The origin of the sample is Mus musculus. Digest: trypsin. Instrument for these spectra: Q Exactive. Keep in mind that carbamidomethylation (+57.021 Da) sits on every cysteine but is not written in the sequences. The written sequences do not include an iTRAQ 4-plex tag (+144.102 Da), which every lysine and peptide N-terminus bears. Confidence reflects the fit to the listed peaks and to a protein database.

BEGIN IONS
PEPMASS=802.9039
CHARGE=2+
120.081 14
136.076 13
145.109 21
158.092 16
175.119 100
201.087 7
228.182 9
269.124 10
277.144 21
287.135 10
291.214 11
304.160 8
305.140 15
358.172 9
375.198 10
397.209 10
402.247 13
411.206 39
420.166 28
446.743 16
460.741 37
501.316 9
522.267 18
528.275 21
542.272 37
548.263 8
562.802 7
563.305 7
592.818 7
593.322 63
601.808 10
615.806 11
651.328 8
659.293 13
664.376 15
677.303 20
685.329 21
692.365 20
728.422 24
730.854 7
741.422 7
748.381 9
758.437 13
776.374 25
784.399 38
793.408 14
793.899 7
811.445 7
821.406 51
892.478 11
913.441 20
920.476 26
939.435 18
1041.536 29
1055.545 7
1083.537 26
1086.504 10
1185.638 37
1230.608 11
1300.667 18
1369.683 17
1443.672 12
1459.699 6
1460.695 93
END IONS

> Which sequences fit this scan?
CDKEVYFAER
Confidence: 99%
Lower-ranked matches: none

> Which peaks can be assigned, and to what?
175.119 -> y(1)+ +R, 304.160 -> y(2)+ +E, 375.198 -> y(3)+ +A, 522.267 -> y(4)+ +F, 685.329 -> y(5)+ +Y, 784.399 -> y(6)+ +V, 913.441 -> y(7)+ +E, 1185.638 -> y(8)+ +K, 593.322 -> y(8)++, 1300.667 -> y(9)+ +D, 305.140 -> b(1)+ +C, 420.166 -> b(2)+ +D, 692.365 -> b(3)+ +K, 821.406 -> b(4)+ +E, 920.476 -> b(5)+ +V, 460.741 -> b(5)++, 1083.537 -> b(6)+ +Y, 542.272 -> b(6)++, 1230.608 -> b(7)+ +F, 615.806 -> b(7)++, 651.328 -> b(8)++ +A, 158.092 -> y(1)-NH3+, 287.135 -> y(2)-NH3+, 358.172 -> y(3)-NH3+, 277.144 -> a(1)+, 793.408 -> a(4)+, 892.478 -> a(5)+, 1055.545 -> a(6)+, 793.899 -> p-H2O++, 201.087 -> internal-AE, 402.247 -> internal-KE, 501.316 -> internal-KEV, 664.376 -> internal-KEVY, 120.081 -> imm. F, 136.076 -> imm. Y, 145.109 -> tag ion

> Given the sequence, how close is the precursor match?
We calculate m/z 802.9027, so the error is +1.5 ppm.